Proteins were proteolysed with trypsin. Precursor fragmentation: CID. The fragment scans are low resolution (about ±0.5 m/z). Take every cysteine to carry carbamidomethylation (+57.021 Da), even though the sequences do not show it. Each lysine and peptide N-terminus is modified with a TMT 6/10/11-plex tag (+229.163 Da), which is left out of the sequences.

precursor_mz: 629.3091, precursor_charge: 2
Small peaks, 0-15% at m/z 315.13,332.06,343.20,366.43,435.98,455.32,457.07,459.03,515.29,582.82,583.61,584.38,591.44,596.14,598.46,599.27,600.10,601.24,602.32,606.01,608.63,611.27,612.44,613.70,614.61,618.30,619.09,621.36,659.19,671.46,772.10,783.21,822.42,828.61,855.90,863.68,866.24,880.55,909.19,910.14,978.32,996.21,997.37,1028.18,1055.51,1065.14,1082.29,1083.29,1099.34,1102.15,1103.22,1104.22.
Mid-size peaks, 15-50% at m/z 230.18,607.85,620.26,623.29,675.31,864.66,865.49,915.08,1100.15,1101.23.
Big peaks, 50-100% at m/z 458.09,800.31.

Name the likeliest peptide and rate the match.
LDGCFSSSR (confidence 0.99)

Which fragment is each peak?
a1 at 315.13; y3-NH3 at 332.06; b1 at 343.20; y4 at 435.98; b2 at 458.09; b2 isotope at 459.03; b3 at 515.29; precursor-H2O++ at 620.26; b4 at 675.31; y7-NH3 at 783.21; y7 at 800.31; b5 at 822.42; b6 at 909.19; b6 isotope at 910.14; y8 at 915.08; b7-H2O at 978.32; b7 at 996.21; b7 isotope at 997.37; b8 at 1083.29

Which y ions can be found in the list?
y4, y7 and y8.

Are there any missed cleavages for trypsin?
The peptide contains none.